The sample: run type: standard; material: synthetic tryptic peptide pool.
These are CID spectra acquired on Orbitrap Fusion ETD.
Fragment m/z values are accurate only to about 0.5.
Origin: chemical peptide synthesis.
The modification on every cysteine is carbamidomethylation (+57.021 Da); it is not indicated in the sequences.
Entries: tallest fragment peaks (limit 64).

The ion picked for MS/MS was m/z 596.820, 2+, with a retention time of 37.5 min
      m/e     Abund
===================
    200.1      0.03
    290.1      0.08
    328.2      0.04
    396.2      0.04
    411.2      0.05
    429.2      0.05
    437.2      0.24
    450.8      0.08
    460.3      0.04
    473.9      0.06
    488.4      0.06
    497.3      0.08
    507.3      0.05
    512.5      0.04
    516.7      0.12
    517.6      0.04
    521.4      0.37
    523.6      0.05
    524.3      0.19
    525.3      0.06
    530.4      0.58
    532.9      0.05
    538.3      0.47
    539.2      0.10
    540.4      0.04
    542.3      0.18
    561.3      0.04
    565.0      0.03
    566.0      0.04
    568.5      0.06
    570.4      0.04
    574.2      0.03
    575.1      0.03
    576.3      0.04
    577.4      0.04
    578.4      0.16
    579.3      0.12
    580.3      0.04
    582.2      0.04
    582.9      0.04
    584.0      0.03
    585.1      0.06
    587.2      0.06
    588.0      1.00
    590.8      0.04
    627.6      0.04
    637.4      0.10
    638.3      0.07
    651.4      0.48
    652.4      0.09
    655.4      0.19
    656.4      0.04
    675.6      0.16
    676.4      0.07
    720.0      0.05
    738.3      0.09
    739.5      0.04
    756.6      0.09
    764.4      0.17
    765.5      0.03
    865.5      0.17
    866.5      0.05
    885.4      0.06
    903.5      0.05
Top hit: AGAQTLLTFRD (near certain, 99%)
Modified residues: none
Molecular formula: C52H85N15O17
Theoretical neutral mass: 1191.6248 Da
Intensity explained: 66%
Bonds covered: 9 of 10
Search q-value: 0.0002
Neutral mass: 1191.625 Da
Peptide ends: one end was not made by the enzyme
What each peak is: precursor-H2O^2+ (588.0), b10^2+ (530.4), y5 (651.4), y4 (538.3), y3 (437.2), b6-H2O (524.3), b7 (655.4), b6 (542.3), y7 (865.5), y6 (764.4), b7-H2O (637.4), y4 iso1 (539.2), y5 iso1 (652.4), b8-H2O (738.3), b8 (756.6), y8^2+ (497.3), y2 (290.1), b9-H2O (885.4), y7 iso1 (866.5), b5 (429.2), b9 (903.5), b5-H2O (411.2), b4 (328.2), b7 iso1 (656.4), y10^2+ (561.3), y6 iso1 (765.5), b3 (200.1)